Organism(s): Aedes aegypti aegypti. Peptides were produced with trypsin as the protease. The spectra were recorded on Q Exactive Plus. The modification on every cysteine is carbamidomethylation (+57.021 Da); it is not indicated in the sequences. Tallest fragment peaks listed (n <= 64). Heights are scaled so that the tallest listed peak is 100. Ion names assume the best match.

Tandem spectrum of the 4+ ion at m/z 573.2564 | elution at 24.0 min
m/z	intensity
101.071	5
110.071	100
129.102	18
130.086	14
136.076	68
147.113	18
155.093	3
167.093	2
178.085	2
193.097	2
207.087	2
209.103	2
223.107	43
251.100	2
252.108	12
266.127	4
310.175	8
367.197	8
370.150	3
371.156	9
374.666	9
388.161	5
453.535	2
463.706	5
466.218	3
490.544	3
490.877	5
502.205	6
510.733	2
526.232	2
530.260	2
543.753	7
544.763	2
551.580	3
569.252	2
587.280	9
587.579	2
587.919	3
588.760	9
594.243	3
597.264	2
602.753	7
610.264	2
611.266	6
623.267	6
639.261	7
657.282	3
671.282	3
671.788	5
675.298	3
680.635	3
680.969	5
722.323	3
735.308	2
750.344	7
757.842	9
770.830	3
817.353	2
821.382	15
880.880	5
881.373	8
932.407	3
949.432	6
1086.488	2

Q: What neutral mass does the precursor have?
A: M = (m/z − 1.00728) × 4 = 2288.996 Da.

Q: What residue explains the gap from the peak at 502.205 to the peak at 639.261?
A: Between the peaks lies a gap of 137.056, matching histidine (H), for which the residue mass is 137.059.

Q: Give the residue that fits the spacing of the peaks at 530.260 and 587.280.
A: Observed 57.020, residue mass 57.021, matched to glycine (G).

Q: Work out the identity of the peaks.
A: Q immonium (101.071), H immonium (110.071), y1-H2O (129.102), y1-NH3 (130.086), Y immonium (136.076), y1 (147.113), internal HA (209.103), a2 (223.107), b2 (251.100), internal HN (252.108), y2 (310.175), y3 (367.197), b3-H2O (370.150), b3 (388.161), b12^3 (490.544), b4 (502.205), y17^4 (510.733), y4 (530.260), y9^2 (543.753), y5 (587.280), b15^3 (587.579), b10-NH3^2 (594.243), b10^2 (602.753), a5 (611.266), b5 (639.261), b11^2 (671.282), y17^3 (680.635), y17^3 M+1 (680.969), y12^2 (722.323), b12^2 (735.308), y6 (750.344), y13^2 (757.842), b13^2 (770.830), y7 (821.382), b15^2 (880.880), y8-NH3 (932.407), y8 (949.432), y9 (1086.488)

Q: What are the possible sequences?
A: SYHNHHAYGHHQAYGYGYK
Chance of being right: 99%
Competing matches: none